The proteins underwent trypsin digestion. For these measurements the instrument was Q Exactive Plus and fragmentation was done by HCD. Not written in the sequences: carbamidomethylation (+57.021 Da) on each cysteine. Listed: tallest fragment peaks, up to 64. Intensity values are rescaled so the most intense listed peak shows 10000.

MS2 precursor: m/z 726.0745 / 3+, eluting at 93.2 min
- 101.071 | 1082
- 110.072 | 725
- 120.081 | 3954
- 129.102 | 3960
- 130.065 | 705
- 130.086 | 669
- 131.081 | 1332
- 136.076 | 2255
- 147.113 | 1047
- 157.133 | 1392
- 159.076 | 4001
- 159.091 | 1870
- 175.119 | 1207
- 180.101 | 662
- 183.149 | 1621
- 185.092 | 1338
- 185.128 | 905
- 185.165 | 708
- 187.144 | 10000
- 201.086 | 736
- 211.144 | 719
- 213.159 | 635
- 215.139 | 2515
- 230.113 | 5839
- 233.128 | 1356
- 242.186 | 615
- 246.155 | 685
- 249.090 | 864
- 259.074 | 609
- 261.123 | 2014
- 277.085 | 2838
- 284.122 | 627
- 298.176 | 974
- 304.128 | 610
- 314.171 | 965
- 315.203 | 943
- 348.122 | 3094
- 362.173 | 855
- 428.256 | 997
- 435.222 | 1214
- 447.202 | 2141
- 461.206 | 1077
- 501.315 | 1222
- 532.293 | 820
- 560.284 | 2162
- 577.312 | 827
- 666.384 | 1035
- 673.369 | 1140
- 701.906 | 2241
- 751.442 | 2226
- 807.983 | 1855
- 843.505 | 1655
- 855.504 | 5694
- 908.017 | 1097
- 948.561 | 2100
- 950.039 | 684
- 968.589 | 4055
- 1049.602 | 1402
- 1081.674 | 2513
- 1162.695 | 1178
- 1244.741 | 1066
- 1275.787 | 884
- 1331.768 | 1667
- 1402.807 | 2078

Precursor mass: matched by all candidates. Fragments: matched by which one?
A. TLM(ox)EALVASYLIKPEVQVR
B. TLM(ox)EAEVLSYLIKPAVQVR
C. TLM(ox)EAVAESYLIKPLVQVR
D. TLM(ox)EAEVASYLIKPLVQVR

Option A, TLM(ox)EALVASYLIKPEVQVR.

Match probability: 99%
Peak assignments:
101.071  immonium Q
131.081  int. AS-28
136.076  immonium Y
157.133  int. AL-28
159.076  int. AS
175.119  y1
185.128  int. AL
185.165  int. LV-28
187.144  a2
201.086  int. EA
213.159  int. LV
215.139  b2
242.186  int. IK
249.090  int. M(ox)E-28
259.074  int. M(ox)E-18
277.085  int. M(ox)E
298.176  b3-64
314.171  int. EAL
348.122  int. M(ox)EA
362.173  b3
428.256  y7^2
435.222  int. ASYL
461.206  int. LM(ox)EA
501.315  y4
666.384  y11^2
701.906  y12^2
751.442  y13^2
807.983  y14^2
843.505  y15^2
855.504  y7
908.017  y16^2
968.589  y8
1081.674  y9
1244.741  y10
1331.768  y11
1402.807  y12